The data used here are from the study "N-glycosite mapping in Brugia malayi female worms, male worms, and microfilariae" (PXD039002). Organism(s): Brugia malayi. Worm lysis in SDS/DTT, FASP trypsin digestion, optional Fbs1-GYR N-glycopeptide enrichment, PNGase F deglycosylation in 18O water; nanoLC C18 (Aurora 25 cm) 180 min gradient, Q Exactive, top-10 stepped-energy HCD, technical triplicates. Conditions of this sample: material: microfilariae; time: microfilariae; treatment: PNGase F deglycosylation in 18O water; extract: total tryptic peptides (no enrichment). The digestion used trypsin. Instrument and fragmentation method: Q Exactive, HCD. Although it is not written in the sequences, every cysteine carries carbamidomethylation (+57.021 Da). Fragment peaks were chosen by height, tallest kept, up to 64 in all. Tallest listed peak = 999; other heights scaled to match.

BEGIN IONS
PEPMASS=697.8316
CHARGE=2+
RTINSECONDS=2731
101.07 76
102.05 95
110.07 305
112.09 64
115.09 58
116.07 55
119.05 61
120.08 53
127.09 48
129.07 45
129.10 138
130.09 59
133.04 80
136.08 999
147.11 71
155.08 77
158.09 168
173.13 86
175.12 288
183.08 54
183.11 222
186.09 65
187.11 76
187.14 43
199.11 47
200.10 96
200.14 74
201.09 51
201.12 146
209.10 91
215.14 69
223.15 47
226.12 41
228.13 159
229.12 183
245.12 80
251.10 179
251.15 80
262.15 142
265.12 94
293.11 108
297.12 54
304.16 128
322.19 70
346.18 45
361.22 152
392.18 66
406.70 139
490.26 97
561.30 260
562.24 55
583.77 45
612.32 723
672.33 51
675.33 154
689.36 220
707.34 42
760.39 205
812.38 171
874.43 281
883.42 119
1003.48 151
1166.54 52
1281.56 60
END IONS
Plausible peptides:
#1 LDYENAQAEVSR (prob. 99%)
Calculated mass: 1393.6474 Da; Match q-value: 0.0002; Protein match: Kinesin-like protein (Bma-unc-116, A0A0H5S9P3); Species: Brugia malayi; Precursor neutral mass: 1393.649 Da; Stretches of unproven order: none
Identified fragments:
175.12,y1
262.15,y2
361.22,y3
490.26,y4
561.30,y5
689.36,y6
760.39,y7
874.43,y8
1003.48,y9
1166.54,y10
583.77,y10++
1281.56,y11
229.12,b2
392.18,b3
158.09,y1-NH3
245.12,y2-NH3
672.33,y6-NH3
201.12,a2
183.08,internal-AE-H2O
186.09,internal-NA
187.11,internal-VS
200.10,internal-AQ
201.09,internal-AE
265.12,internal-YE-CO
293.11,internal-YE
101.07,imm. Q
102.05,imm. E
112.09,imm. R-NH3
136.08,imm. Y